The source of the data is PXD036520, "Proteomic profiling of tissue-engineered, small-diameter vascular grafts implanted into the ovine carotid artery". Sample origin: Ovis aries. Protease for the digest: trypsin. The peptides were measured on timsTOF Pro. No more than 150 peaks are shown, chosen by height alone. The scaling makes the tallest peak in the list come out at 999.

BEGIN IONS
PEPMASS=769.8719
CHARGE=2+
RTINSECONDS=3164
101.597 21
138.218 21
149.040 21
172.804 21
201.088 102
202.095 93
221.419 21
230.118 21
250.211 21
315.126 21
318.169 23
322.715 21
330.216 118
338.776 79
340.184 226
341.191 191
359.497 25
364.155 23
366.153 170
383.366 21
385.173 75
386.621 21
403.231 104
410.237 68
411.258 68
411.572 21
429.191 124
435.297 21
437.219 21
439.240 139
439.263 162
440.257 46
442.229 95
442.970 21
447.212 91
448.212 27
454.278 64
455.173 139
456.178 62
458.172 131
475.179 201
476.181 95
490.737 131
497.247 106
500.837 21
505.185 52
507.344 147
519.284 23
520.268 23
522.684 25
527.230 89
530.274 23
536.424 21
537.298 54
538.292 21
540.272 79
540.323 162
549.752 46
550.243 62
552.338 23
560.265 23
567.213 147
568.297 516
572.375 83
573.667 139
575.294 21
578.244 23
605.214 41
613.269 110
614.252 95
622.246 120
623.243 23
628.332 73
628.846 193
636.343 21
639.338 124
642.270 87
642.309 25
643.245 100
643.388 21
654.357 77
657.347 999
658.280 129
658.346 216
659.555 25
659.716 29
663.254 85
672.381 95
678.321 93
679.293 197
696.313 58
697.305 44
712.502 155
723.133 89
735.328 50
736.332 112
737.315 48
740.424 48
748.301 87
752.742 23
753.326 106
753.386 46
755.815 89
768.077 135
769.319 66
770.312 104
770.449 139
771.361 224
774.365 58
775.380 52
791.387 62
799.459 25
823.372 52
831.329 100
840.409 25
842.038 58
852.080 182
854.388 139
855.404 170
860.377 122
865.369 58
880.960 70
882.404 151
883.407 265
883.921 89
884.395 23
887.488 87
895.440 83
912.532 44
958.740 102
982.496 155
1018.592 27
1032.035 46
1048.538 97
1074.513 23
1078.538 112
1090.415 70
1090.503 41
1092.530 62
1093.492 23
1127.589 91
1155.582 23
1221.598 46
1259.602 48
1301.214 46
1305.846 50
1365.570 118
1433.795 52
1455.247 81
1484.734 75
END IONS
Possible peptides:
1. FFC[Carbamidomethyl]WQIPIEVEA | 90%
Chemical formula: C74H103N15O19S
Calculated monoisotopic mass: 1537.7275 Da
Precursor mass error: +1.1 ppm
Share of listed intensity explained: 17%
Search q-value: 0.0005
Neutral mass: 1537.729 Da
Peaks accounted for:
657.347: y6
658.346: y6 13C
882.404: b6
455.173: b3
429.191: y4-H2O
639.338: y6-H2O
201.088: y2-H2O
447.212: y4
456.178: b3 13C
1092.530: b8
865.369: b6-NH3
1221.598: b9
448.212: y4 13C
318.169: y3
1074.513: b8-H2O